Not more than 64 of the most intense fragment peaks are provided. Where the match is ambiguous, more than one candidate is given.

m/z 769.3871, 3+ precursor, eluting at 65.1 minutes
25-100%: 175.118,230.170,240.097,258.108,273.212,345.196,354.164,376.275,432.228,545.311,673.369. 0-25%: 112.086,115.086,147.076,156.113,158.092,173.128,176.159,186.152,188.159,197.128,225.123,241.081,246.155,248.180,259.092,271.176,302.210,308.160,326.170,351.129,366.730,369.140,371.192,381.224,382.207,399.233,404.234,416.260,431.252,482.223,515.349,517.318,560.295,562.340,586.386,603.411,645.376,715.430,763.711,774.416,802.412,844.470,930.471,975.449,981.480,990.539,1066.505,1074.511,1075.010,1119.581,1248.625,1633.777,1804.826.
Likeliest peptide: (tmt)-N(deam)SLQEQQEEEEEARK(tmt), secure
Chemical formula: C89[13C]8H158N24[15N]2O38
Calculated monoisotopic mass: 2305.1439 Da
Precursor mass error: -1.9 ppm
Matched intensity: 61%
Cleavages seen: 13 of 14
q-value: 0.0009
Source protein: Myosin-10 (MYH10, P35580)
Protein positions: 1346-1360
Protein's organism: Homo sapiens
Neutral mass: 2305.139 Da
Order taken from the database: A13-R14
Fragment assignments:
imm(R-NH3)	112.09
cleaved tag	230.17
int(QE-H2O)	240.10
int(EE-H2O)	241.08
int(QE)	258.11
int(EE)	259.09
y3++	302.21
b1+	345.20
y4++	366.73
int(LQE)	371.19
y1+	376.28
a2+	404.23
y5++	431.25
b2+	432.23
y2-NH3+	515.35
a3+	517.32
b3+	545.31
y7++	560.30
y3-NH3+	586.39
y3+	603.41
a4+	645.38
b4+	673.37
y4-NH3+	715.43
precursor-NH3+++	763.71
a5+	774.42
b5+	802.41
y5-NH3+	844.47
b6+	930.47
y14++	981.48
y6+	990.54
y7+	1119.58
y8+	1248.63
y11+	1633.78

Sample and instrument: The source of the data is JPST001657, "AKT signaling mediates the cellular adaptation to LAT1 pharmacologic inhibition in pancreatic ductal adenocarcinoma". Source organism: Homo sapiens. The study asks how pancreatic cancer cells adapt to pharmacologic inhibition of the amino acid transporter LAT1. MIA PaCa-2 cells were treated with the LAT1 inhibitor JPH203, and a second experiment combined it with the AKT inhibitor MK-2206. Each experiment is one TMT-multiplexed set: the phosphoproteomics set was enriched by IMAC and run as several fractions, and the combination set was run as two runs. Experimental condition: strain: MIA PaCa-2; material: cells. The digest was prepared with trypsin. Instrument | Q Exactive.